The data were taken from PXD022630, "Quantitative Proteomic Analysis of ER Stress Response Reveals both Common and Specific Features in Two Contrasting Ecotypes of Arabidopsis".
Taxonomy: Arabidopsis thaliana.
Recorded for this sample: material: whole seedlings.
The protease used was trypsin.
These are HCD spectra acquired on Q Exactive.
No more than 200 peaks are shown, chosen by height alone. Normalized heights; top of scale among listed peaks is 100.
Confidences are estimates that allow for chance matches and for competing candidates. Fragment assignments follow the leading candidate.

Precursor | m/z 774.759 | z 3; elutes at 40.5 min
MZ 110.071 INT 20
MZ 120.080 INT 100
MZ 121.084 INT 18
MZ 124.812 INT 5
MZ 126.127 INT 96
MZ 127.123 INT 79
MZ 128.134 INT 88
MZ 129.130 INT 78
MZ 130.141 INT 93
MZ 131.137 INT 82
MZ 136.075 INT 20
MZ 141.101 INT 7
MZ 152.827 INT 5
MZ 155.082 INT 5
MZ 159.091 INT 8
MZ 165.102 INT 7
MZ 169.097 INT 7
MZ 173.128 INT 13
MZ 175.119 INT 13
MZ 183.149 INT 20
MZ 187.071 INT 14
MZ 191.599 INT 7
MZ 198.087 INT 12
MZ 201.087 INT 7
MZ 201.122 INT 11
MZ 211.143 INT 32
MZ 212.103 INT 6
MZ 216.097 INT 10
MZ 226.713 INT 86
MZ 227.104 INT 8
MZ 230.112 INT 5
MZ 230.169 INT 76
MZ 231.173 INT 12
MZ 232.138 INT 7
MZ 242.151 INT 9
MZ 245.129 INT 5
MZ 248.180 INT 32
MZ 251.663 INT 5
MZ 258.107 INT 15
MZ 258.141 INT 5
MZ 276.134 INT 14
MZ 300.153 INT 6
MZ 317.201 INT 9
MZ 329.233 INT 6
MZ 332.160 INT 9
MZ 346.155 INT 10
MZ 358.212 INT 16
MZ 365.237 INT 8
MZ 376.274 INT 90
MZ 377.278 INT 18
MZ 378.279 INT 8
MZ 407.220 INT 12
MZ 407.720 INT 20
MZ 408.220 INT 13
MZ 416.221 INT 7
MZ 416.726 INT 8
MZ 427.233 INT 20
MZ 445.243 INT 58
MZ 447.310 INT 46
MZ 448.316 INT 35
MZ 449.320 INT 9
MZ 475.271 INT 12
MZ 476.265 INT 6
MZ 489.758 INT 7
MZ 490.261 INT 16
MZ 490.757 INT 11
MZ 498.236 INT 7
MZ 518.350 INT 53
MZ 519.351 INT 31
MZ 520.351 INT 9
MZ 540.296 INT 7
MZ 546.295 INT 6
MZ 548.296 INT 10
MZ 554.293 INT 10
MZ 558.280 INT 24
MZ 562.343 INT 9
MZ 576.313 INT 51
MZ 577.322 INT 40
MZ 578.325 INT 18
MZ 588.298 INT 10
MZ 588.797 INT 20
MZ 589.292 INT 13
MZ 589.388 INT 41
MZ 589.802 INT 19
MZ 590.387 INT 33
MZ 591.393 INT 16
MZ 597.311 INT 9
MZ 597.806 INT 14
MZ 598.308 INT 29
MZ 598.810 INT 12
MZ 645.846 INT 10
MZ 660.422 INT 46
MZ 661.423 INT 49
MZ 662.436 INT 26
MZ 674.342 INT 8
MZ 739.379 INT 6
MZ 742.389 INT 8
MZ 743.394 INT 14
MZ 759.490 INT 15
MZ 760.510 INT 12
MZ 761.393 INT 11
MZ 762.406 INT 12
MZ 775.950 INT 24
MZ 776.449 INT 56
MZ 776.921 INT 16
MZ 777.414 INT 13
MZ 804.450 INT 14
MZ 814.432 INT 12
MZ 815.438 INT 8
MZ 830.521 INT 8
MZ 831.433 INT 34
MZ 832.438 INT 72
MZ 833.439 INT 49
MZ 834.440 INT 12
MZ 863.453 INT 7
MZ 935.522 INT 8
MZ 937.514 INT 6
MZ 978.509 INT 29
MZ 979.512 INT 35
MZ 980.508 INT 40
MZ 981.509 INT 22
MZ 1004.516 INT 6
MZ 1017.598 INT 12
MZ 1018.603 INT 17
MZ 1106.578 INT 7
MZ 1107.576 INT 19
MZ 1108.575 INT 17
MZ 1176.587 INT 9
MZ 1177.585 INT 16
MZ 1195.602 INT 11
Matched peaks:
376.274  y1 +K[+229.1629]
447.310  y2 +A
518.350  y3 +A
589.388  y4 +A
660.422  y5 +A
759.490  y6 +V
830.521  y7 +A
317.201  b1 +[+229.1629]-S
475.271  b3 +AS
576.313  b4 +T
831.433  b7 +PSA
978.509  b8 +F
1106.578  b9 +Q
742.389  b6-H2O
1176.587  b10-NH3
242.151  int AVA
258.107  int GEA
258.141  int SLG
300.153  int LGE
120.080  imm F
230.169  intact tag
126.127  reporter ion
127.123  reporter ion
128.134  reporter ion
129.130  reporter ion
130.141  reporter ion
131.137  reporter ion
121.084  imm F isotope
231.173  intact tag isotope
377.278  y1 isotope
378.279  y1 2nd isotope
519.351  y3 isotope
520.351  y3 2nd isotope
577.322  b4 isotope
578.325  b4 2nd isotope
590.387  y4 isotope
591.393  y4 2nd isotope
979.512  b8 isotope
980.508  b8 2nd isotope
981.509  b8 3rd isotope
Call: [+229.1629]-SASTPSAFQSLGEAVAAAAK[+229.1629]
Chance of being right: 0.99
PTMs: a TMT 6/10/11-plex tag on the N-terminus and a TMT 6/10/11-plex tag on K20
Chemical formula: C96[13C]8H170N24[15N]2O33
Theoretical neutral mass: 2321.2633 Da
Neutral mass: 2321.255 Da
Residues whose order the peaks leave open: A2-S3, P5-A7, S10-E13